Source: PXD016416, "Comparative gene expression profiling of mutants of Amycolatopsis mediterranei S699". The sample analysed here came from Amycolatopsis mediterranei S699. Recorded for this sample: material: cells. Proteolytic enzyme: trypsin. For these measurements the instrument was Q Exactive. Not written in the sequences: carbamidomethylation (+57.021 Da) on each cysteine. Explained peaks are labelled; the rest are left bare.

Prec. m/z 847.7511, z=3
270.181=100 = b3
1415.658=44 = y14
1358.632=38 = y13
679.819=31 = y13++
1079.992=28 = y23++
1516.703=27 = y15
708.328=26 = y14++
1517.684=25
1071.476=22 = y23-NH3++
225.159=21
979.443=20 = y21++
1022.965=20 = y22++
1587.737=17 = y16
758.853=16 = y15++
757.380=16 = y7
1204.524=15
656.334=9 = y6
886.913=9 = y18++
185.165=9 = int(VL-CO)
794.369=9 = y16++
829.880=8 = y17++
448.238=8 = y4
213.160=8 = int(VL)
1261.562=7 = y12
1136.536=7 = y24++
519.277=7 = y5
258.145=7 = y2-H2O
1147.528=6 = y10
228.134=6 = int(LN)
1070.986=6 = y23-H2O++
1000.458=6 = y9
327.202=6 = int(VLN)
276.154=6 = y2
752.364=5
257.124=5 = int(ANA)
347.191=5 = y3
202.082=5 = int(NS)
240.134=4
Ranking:
  AVVLNSGGANAATGPGGFQDTHATAEK [confident]
Modifications: none
Mass error: +2.3 ppm
Intensity explained: 89%
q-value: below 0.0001
Species: Amycolatopsis mediterranei